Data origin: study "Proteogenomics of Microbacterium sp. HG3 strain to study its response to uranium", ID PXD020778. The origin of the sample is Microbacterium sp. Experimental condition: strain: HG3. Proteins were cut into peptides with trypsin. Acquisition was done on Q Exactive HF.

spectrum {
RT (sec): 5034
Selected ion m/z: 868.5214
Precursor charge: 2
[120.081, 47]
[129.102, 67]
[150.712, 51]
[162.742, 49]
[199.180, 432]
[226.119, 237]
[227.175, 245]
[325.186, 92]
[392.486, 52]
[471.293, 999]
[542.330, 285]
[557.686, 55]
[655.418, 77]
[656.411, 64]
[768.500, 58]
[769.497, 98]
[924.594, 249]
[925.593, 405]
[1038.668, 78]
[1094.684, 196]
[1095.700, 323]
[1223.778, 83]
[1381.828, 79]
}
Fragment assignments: {"129.102": "y1-H2O+", "199.180": "a2+", "226.119": "int. PQ", "227.175": "b2+", "325.186": "int. PQV", "471.293": "y4+", "542.330": "y5+", "655.418": "y6+", "768.500": "y7+", "924.594": "y9+", "1094.684": "y11+"}
Interpretation: LLEGTQGIGVILAPQVK
Match confidence: good, 90%
Theoretical neutral mass: 1735.0244 Da
Mass error: +2.2 ppm
Backbone bonds with an ion: 7 of 16
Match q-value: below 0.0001
Residues whose order the peaks leave open: E3-Q6, G7-I8, G9-V10, P14-K17